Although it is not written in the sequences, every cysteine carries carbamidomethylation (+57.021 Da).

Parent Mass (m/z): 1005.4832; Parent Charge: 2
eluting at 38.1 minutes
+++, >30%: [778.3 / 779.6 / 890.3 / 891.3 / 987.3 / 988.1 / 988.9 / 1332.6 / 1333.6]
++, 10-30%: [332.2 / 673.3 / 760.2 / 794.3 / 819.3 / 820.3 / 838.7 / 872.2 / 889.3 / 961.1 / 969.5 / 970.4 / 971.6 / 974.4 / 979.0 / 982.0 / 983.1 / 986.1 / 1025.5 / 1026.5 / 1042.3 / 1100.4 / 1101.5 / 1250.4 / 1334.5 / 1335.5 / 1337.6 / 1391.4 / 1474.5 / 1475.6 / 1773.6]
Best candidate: HVLWSNGPETESPTVDNK (90%)
Molecular formula: C87H132N24O31 | Calculated mass: 2008.9490 Da | Mass error: +1.4 ppm | Share of listed intensity explained: 17% | Backbone bonds with an ion: 6 of 17 | Observed mass: 2008.952 Da | Order taken from the database: H1-V2, L3-W4, S5-G7, P8-T10, P13-K18
Ion assignments: 673.3: y6 | 760.2: y7 | 889.3: y8 | 1474.5: y14 | 1773.6: y16 | 794.3: b7 | 1250.4: b11 | 1337.6: b12 | 1101.5: y10-H2O | 332.2: b3-H2O | 1475.6: y14 13C

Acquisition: Proteins were proteolysed with trypsin. Spectra were acquired by CID fragmentation. The fragment scans are low resolution (about ±0.5 m/z).